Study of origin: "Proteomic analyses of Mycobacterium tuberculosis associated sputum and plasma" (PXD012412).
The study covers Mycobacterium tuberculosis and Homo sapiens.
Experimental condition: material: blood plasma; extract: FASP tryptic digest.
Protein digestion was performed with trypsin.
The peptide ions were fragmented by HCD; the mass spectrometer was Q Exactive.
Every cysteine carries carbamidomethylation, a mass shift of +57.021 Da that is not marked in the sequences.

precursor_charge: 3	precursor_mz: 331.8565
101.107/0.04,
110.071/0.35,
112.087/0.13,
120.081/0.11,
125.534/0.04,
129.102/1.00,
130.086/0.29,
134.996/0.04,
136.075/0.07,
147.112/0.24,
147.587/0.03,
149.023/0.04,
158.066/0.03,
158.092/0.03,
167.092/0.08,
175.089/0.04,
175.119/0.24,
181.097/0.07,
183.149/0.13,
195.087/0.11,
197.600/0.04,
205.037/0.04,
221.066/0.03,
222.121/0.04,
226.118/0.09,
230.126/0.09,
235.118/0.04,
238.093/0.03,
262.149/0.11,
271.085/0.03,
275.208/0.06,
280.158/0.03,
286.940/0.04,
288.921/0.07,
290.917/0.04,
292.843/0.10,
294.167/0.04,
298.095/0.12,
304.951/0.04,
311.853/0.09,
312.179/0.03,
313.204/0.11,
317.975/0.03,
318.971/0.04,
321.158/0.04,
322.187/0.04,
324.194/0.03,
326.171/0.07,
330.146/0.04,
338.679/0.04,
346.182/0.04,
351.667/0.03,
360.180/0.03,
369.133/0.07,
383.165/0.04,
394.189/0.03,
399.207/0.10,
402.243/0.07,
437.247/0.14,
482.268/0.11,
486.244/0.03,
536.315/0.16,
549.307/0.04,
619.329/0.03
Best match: [+43.0058]-GHRPLDKK, probability 0.65; else other, probability 0.35
Fragment ions:
101.107/0.04 <immonium K>,
110.071/0.35 <immonium H>,
112.087/0.13 <immonium R-NH3>,
120.081/0.11 <?>,
125.534/0.04 <?>,
129.102/1.00 <y1-H2O>,
130.086/0.29 <y1-NH3>,
134.996/0.04 <?>,
136.075/0.07 <?>,
147.112/0.24 <y1>,
147.587/0.03 <?>,
149.023/0.04 <?>,
158.066/0.03 <?>,
158.092/0.03 <?>,
167.092/0.08 <?>,
175.089/0.04 <?>,
175.119/0.24 <?>,
181.097/0.07 <?>,
183.149/0.13 <?>,
195.087/0.11 <?>,
197.600/0.04 <b3++>,
205.037/0.04 <?>,
221.066/0.03 <?>,
222.121/0.04 <?>,
226.118/0.09 <?>,
230.126/0.09 <?>,
235.118/0.04 <?>,
238.093/0.03 <b2>,
262.149/0.11 <?>,
271.085/0.03 <?>,
275.208/0.06 <y2>,
280.158/0.03 <?>,
286.940/0.04 <?>,
288.921/0.07 <?>,
290.917/0.04 <?>,
292.843/0.10 <?>,
294.167/0.04 <?>,
298.095/0.12 <?>,
304.951/0.04 <?>,
311.853/0.09 <?>,
312.179/0.03 <?>,
313.204/0.11 <?>,
317.975/0.03 <?>,
318.971/0.04 <?>,
321.158/0.04 <?>,
322.187/0.04 <?>,
324.194/0.03 <?>,
326.171/0.07 <?>,
330.146/0.04 <?>,
338.679/0.04 <?>,
346.182/0.04 <?>,
351.667/0.03 <b6-NH3++>,
360.180/0.03 <b6++>,
369.133/0.07 <?>,
383.165/0.04 <?>,
394.189/0.03 <b3>,
399.207/0.10 <?>,
402.243/0.07 <?>,
437.247/0.14 <?>,
482.268/0.11 <?>,
486.244/0.03 <?>,
536.315/0.16 <?>,
549.307/0.04 <?>,
619.329/0.03 <?>